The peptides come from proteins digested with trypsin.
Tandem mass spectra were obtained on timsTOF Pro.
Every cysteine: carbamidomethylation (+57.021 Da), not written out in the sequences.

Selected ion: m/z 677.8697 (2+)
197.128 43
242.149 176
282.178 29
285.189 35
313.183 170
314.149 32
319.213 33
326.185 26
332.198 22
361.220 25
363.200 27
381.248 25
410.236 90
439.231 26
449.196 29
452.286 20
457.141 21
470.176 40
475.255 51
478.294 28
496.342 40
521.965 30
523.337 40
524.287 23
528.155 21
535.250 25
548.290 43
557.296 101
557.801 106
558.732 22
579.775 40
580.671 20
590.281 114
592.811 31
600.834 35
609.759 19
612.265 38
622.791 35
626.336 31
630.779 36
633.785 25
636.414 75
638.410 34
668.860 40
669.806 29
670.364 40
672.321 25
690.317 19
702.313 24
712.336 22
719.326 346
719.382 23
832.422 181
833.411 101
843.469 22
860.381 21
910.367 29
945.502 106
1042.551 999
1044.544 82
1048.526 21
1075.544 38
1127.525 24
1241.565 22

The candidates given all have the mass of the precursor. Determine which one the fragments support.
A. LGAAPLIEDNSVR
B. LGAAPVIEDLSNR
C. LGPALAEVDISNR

Best fit: A
A count of matched b and y ions gives 13 for A, 7 for B and 3 for C.

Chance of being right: 99%
Fragment assignments:
361.220	y3+
475.255	y4+
590.281	y5+
719.326	y6+
832.422	y7+
945.502	y8+
1042.551	y9+
557.296	y10++
592.811	y11++
242.149	b3+
313.183	b4+
410.236	b5+
636.414	b7+
702.313	y6-NH3+
548.290	y10-H2O++
285.189	a4+
668.860	p-H2O++
282.178	APL internal
557.801	y10++ M+1